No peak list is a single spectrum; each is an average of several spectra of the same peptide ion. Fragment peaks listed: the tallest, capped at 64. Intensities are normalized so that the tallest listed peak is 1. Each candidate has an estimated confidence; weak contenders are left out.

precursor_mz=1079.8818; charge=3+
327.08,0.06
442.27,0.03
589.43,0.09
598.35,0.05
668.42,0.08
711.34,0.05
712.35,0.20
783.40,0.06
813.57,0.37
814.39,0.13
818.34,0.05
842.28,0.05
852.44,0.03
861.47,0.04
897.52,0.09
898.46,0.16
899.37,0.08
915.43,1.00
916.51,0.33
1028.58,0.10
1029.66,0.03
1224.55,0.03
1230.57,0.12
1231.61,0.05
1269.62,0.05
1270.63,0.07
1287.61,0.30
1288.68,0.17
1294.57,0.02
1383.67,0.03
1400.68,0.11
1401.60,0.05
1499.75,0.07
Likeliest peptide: AKLEIIDNPNDAEMAIVLGDSIPNDSALNGK (confidence 99%)
Formula: C138H229N37O50S
Theoretical neutral mass: 3236.6235 Da
Share of listed intensity explained: 89%
Protein: PTS system fructose-specific EIIB'BC component (fruA, P20966)
Residues whose order the peaks leave open: A1-E4, P9-A12, M14-A15, D20-S21, N24-D25, S26-K31
Labelled peaks: b4 (442.27), y6 (589.43), b6 (668.42), b13 2+ (712.35), b7 (783.40), b15 2+ (813.57), y8 (818.34), b8 (897.52), y9-NH3 (898.46), y9-NH3 M+1 (899.37), y9 (915.43), y9 M+1 (916.51), y10 (1028.58), y10 M+1 (1029.66), y12 (1230.57), y12 M+1 (1231.61), y13-H2O (1269.62), y13-NH3 (1270.63), y13 (1287.61), y13 M+1 (1288.68), b12 (1294.57), y14-NH3 (1383.67), y14 (1400.68), y14 M+1 (1401.60), y15 (1499.75)

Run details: Origin (species): Escherichia coli. Precursors were fragmented using HCD. Low-resolution MS/MS; allow 0.5 m/z on fragment masses.